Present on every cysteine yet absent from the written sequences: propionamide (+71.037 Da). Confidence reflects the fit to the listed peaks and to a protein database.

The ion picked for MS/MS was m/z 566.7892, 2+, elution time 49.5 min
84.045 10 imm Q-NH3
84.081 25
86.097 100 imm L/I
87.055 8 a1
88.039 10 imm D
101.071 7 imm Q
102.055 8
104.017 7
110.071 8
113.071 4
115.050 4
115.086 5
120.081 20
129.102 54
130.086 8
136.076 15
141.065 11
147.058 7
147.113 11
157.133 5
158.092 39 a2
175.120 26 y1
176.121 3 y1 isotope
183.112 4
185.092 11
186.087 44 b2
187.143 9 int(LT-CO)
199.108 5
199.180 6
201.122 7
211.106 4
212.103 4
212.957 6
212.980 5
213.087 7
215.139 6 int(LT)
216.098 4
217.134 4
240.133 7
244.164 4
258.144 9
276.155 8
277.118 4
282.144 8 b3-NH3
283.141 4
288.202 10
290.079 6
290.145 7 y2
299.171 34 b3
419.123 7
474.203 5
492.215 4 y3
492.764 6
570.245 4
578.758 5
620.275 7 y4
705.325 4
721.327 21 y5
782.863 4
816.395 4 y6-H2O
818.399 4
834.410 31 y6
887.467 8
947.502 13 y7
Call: NAILTQW[Oxidation]DR, fairly confident
Modifications: oxidation on W7
Chemical formula: C49H77N15O16
Theoretical neutral mass: 1131.5673 Da
Mass error: -3.0 ppm
Explained intensity: 52%
Backbone bonds with an ion: 7 of 8
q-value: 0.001
Observed mass: 1131.564 Da

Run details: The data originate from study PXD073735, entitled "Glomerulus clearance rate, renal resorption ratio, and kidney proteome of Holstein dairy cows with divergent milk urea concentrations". The sample was prepared from Bos taurus. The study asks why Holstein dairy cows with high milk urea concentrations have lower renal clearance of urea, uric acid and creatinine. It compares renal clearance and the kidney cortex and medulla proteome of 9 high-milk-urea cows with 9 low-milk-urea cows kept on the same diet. Sample conditions: strain: German Holstein; material: kidney cortex and medulla; medium: total mixed ration, 15% crude protein. Enzyme: trypsin. Instrument = Q Exactive HF.